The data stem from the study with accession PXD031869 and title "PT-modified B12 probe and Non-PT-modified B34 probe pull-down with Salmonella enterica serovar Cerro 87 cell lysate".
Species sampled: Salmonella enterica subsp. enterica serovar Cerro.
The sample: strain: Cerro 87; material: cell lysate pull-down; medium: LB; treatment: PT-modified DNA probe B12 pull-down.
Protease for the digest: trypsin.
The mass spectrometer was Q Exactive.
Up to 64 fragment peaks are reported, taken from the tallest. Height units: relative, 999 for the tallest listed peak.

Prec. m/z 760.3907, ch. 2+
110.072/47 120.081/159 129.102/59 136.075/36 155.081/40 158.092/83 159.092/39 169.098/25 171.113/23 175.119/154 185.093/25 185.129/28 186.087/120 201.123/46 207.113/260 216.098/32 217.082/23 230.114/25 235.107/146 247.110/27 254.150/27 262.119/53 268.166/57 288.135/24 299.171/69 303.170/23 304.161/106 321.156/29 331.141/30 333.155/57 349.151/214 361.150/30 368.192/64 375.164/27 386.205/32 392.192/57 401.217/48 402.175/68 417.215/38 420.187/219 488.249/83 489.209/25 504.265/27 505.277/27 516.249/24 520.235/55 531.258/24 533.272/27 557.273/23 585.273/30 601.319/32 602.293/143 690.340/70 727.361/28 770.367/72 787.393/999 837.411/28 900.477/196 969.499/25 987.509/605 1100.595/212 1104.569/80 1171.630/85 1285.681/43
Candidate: SFNALSLPGLSEER (prob. 99%)
Modified residues: none | Formula: C66H106N18O23 | Explained intensity: 83% | Order not fixed by the main ion series: S1-F2, G9-L10, S11-E12
What each peak is:
110.072/47 [?] 120.081/159 [imm(F)] 129.102/59 [?] 136.075/36 [?] 155.081/40 [int PG] 158.092/83 [y1-NH3] 159.092/39 [?] 169.098/25 [?] 171.113/23 [int GL] 175.119/154 [y1] 185.093/25 [?] 185.129/28 [int AL] 186.087/120 [int NA] 201.123/46 [int LS] 207.113/260 [a2] 216.098/32 [?] 217.082/23 [int SE] 230.114/25 [?] 235.107/146 [b2] 247.110/27 [?] 254.150/27 [?] 262.119/53 [int FN] 268.166/57 [int LPG] 288.135/24 [?] 299.171/69 [int NAL] 303.170/23 [?] 304.161/106 [y2] 321.156/29 [a3] 331.141/30 [b3-H2O] 333.155/57 [int FNA] 349.151/214 [b3] 361.150/30 [?] 368.192/64 [?] 375.164/27 [?] 386.205/32 [int NALS] 392.192/57 [a4] 401.217/48 [?] 402.175/68 [b4-H2O] 417.215/38 [?] 420.187/219 [b4] 488.249/83 [?] 489.209/25 [?] 504.265/27 [?] 505.277/27 [a5] 516.249/24 [b5-NH3] 520.235/55 [y4] 531.258/24 [?] 533.272/27 [b5] 557.273/23 [?] 585.273/30 [?] 601.319/32 [?] 602.293/143 [b6-H2O] 690.340/70 [y6] 727.361/28 [?] 770.367/72 [y7-NH3] 787.393/999 [y7] 837.411/28 [?] 900.477/196 [y8] 969.499/25 [y9-H2O] 987.509/605 [y9] 1100.595/212 [y10] 1104.569/80 [?] 1171.630/85 [y11] 1285.681/43 [y12]